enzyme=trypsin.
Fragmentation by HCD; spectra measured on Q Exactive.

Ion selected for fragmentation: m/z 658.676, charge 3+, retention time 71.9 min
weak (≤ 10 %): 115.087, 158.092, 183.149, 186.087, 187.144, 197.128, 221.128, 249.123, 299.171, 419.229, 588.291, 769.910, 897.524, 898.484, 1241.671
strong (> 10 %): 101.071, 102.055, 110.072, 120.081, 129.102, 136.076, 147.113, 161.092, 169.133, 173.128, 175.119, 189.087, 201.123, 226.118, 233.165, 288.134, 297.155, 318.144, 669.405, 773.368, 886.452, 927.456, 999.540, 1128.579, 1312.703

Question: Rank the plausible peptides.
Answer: TSFTPQALELLNAHFER
Estimated probability: 99%
Runners-up: none in contention

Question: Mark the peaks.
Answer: 175.12 y1, 226.12 y3++, 588.29 y4, 773.37 y6, 886.45 y7, 999.54 y8, 1128.58 y9, 1241.67 y10, 1312.70 y11, 189.09 b2, 158.09 y1-NH3, 318.14 b3-H2O, 161.09 a2, 186.09 internal-NA, 221.13 internal-FT-CO, 249.12 internal-FT, 297.16 internal-PQA, 299.17 internal-LNA, 101.07 immonium Q, 102.06 immonium E, 110.07 immonium H, 120.08 immonium F